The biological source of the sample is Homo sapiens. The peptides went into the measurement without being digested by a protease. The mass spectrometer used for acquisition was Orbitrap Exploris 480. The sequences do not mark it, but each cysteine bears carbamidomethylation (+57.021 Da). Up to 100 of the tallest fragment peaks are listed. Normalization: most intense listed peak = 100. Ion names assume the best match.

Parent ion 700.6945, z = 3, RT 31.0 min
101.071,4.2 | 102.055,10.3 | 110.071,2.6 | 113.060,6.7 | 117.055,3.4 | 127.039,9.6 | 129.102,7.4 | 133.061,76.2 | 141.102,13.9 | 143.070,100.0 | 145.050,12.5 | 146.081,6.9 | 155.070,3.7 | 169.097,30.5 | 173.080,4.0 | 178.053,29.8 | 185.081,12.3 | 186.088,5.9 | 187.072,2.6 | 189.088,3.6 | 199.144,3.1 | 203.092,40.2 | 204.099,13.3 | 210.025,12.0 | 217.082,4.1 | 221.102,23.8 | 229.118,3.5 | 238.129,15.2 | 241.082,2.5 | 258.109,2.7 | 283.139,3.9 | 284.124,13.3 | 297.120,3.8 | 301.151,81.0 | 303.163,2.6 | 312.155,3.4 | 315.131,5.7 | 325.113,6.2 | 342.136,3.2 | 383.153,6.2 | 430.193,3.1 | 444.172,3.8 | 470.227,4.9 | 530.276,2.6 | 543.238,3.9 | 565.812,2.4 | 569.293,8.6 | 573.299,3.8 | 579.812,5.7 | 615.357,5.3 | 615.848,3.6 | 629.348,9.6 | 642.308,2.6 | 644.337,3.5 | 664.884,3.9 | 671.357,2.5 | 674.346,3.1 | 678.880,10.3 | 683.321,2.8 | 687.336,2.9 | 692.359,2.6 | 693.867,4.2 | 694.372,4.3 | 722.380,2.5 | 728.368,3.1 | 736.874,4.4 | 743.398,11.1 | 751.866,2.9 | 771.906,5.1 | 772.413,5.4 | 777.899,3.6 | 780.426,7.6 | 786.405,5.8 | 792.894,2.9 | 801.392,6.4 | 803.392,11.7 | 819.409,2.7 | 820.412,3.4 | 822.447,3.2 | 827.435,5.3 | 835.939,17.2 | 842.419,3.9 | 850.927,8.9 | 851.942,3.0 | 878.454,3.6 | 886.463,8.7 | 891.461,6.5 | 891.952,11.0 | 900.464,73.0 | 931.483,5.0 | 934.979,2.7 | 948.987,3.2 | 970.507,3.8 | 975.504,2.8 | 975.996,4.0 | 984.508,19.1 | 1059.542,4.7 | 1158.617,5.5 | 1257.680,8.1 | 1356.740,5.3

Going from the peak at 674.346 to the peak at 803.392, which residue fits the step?
Subtraction gives 129.046, which matches the residue mass of glutamate (E) (129.043).

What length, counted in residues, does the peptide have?
Peptide length = 19 residues.

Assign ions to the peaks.
133.061 = y1 +N, 204.099 = y2 +A, 301.151 = y3 +P, 430.193 = y4 +E, 217.082 = b2 +DT, 573.299 = b5 +ISR, 674.346 = b6 +T, 803.392 = b7 +E, 931.483 = b8 +K, 1059.542 = b9 +Q, 530.276 = b9^2+, 1158.617 = b10 +V, 579.812 = b10^2+, 1257.680 = b11 +V, 629.348 = b11^2+, 1356.740 = b12 +V, 678.880 = b12^2+, 743.398 = b13^2+ +E, 771.906 = b14^2+ +G, 835.939 = b15^2+ +Q, 900.464 = b16^2+ +E, 948.987 = b17^2+ +P, 984.508 = b18^2+ +A, 186.088 = y2-H2O, 187.072 = y2-NH3, 283.139 = y3-H2O, 284.124 = y3-NH3, 312.155 = b3-H2O, 827.435 = b15-NH3^2+, 891.461 = b16-H2O^2+, 891.952 = b16-NH3^2+, 975.504 = b18-H2O^2+, 975.996 = b18-NH3^2+, 189.088 = a2, 141.102 = internal-PA-CO, 169.097 = internal-PA, 199.144 = internal-VV, 229.118 = internal-VE, 258.109 = internal-QE, 297.120 = internal-EGQ-H2O, 315.131 = internal-EGQ, 444.172 = internal-EGQE, 101.071 = Q immonium, 102.055 = E immonium, 772.413 = b14^2+ 13C

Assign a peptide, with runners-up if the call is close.
DTISRTEKQVVVEGQEPAN
ID confidence: almost certain, 99%

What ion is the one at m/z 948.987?
What appears at m/z 948.987 is b17^2+, namely the first 17 residues (DTISRTEKQVVVEGQEP), charge 2+.